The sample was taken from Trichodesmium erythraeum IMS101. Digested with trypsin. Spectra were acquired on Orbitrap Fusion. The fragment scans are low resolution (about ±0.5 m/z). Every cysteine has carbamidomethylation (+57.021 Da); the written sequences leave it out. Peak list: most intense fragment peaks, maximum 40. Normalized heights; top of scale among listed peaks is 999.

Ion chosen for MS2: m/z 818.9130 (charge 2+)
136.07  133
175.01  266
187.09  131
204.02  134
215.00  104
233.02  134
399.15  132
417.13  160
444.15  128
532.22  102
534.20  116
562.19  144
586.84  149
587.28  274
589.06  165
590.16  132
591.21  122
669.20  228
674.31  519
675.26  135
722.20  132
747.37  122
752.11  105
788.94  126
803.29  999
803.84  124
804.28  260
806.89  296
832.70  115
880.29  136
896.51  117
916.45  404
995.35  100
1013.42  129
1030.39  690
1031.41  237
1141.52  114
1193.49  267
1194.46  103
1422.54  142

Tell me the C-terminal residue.
R = arginine.

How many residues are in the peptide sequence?
A total of 14 residues.

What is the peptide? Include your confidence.
LTDNYNIESAVLER
Confidence: 99%

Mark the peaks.
immonium Y 136.07
y1 175.01
a2 187.09
b2 215.00
y3-H2O 399.15
y3 417.13
b4 444.15
y5 587.28
b5-H2O 589.06
y6 674.31
y6 isotope 675.26
y7 803.29
y8 916.45
y9-NH3 1013.42
y9 1030.39
y9 isotope 1031.41
y10 1193.49
y10 isotope 1194.46
y12 1422.54

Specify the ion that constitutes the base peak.
Ion: y7. m/z: 803.29. Corresponds to the last 7 residues (ESAVLER), charge 1+.

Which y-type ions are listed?
y1, y3, y5, y6, y7, y8, y9, y10 and y12.